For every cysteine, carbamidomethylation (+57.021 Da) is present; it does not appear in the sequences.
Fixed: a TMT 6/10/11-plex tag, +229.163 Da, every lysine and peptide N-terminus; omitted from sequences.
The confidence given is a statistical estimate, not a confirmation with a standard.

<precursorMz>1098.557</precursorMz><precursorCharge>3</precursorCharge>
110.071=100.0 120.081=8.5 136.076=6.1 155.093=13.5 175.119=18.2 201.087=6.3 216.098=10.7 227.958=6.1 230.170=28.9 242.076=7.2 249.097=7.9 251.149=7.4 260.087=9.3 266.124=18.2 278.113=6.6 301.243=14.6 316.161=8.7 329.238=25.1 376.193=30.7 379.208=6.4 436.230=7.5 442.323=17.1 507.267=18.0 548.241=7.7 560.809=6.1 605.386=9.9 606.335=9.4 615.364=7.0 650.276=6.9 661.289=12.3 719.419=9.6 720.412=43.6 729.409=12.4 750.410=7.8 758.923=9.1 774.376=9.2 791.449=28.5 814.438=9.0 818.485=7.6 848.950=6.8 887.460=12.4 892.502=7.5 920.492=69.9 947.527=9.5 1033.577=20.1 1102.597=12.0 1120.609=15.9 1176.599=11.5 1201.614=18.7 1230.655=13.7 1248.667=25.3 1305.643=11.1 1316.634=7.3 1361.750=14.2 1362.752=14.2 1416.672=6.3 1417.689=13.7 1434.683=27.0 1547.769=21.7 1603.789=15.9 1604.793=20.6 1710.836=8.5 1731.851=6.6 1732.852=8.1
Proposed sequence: VLYDAEISQIHQSVTDTNVILSM(ox)DNSR [90%]
Monoisotopic mass: 3292.6448 Da; Bond coverage: 12 of 26; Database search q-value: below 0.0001; From protein: Keratin, type II cytoskeletal 2 epidermal (KRT2, P35908); Protein positions: 315-341; Organism: Homo sapiens; Observed mass: 3292.649 Da
Identified fragments: immonium H = 110.071; b6+ = 920.492; b4+ = 720.412; y3+ = 376.193; intact tag = 230.170; b5+ = 791.449; b9+ = 1248.667; b1+ = 329.238; y15-CH4SO+ isotope = 1604.793; b7+ = 1033.577; y11-CH4SO+ = 1201.614; int(HQ) = 266.124; y1+ = 175.119; int(QIHQ) = 507.267; b2+ = 442.323; y15-CH4SO+ = 1603.789; b8+ = 1120.609; a1+ = 301.243; b10+ isotope = 1362.752; b10+ = 1361.750; b9-H2O+ = 1230.655; y13-CH4SO+ = 1417.689; y8-CH4SO+ = 887.460; y6-CH4SO+ = 661.289; b8-H2O+ = 1102.597; int(SQ) = 216.098; b3+ = 605.386; y7-CH4SO+ = 774.376; y16-CH4SO+ isotope = 1732.852; a6+ = 892.502; int(IH) = 251.149; y12-CH4SO+ = 1316.634; y16-CH4SO+ = 1731.851; int(QIH) = 379.208; int(AE) = 201.087; immonium Y = 136.076

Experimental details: This sample is of Drosophila melanogaster origin. Conditions of this sample: material: embryos; time: 18-24 h after egg laying; extract: anti-HA immunoprecipitation; mixed conditions: BRWD3-HA IP and Oregon-R control IP, 3 replicates each. The proteins were cleaved with trypsin. Instrument used: Orbitrap Fusion. Fragmentation used: HCD.